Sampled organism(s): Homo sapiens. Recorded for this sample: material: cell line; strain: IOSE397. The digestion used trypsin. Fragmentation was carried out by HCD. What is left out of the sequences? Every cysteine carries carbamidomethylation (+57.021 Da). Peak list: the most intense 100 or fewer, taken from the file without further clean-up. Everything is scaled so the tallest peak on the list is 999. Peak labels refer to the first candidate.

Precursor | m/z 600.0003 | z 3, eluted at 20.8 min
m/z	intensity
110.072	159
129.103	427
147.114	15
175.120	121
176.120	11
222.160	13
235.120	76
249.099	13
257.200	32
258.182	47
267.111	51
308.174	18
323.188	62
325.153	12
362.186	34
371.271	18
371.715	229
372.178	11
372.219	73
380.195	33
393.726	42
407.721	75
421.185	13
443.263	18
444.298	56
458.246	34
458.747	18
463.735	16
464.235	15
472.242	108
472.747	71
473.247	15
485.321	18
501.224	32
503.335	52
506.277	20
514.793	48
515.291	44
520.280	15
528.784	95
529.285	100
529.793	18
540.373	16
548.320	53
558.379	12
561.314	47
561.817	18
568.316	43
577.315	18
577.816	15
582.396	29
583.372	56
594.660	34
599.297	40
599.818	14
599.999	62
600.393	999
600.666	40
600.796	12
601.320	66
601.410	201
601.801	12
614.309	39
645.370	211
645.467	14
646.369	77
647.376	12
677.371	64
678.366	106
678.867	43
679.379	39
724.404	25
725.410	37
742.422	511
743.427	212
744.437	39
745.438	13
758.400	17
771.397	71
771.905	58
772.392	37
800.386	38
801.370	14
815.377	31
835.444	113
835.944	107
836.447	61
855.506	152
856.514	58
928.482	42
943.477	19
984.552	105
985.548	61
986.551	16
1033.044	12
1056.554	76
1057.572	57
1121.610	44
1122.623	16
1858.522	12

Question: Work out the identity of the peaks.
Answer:
175.120 y1
548.320 y5
645.370 y6
323.188 y6++
742.422 y7
371.715 y7++
855.506 y8
984.552 y9
1121.610 y10
561.314 y10++
678.366 y12++
771.397 y14++
835.444 y15++
257.200 b2
129.103 b2++
443.263 b4
677.371 b6
407.721 b7++
943.477 b8
472.242 b8++
1056.554 b9
528.784 b9++
577.315 b10++
599.999 prec+++
235.120 int. PH
249.099 int. HE-H2O
267.111 int. HE
362.186 int. HEL-H2O
372.178 int. PHH
380.195 int. HEL
421.185 int. GEPH
501.224 int. EPHH
614.309 int. PHHEL
110.072 immonium H
372.219 y7++ M+1
472.747 b8++ M+1
473.247 b8++ M+2
529.285 b9++ M+1
561.817 y10++ M+1
577.816 b10++ M+1
646.369 y6 M+1
647.376 y6 M+2
678.867 y12++ M+1
743.427 y7 M+1
744.437 y7 M+2
745.438 y7 M+3
771.905 y14++ M+1
835.944 y15++ M+1
836.447 y15++ M+2
856.514 y8 M+1
985.548 y9 M+1
986.551 y9 M+2
1122.623 y10 M+1

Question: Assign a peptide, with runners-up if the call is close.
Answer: KKGEPHHELPPGSTKR, confident, 99%

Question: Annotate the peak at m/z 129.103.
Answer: The identity of the m/z 129.103 peak is b2++: the first 2 residues (KK), charge 2+.